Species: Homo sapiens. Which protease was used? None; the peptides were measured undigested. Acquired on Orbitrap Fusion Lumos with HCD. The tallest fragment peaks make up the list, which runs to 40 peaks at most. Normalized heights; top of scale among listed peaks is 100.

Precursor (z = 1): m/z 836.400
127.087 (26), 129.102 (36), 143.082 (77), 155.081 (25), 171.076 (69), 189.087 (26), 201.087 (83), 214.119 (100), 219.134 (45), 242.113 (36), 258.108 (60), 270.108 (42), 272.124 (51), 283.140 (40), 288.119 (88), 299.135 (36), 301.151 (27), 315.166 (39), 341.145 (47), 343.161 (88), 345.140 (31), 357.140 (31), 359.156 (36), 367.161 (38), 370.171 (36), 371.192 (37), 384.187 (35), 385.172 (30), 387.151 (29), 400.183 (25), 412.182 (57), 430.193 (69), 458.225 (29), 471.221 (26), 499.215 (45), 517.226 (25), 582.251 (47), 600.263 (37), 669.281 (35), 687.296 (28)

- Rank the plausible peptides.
  1. AAAESSTSL (0.99)

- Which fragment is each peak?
  143.082  b2
214.119  b3
219.134  y2
270.108  int. AES-H2O
272.124  int. AAE
288.119  int. AES
315.166  a4
343.161  b4
359.156  int. AAES
412.182  b5-H2O
430.193  b5
499.215  b6-H2O
517.226  b6
600.263  b7-H2O
687.296  b8-H2O

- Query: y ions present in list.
  y2.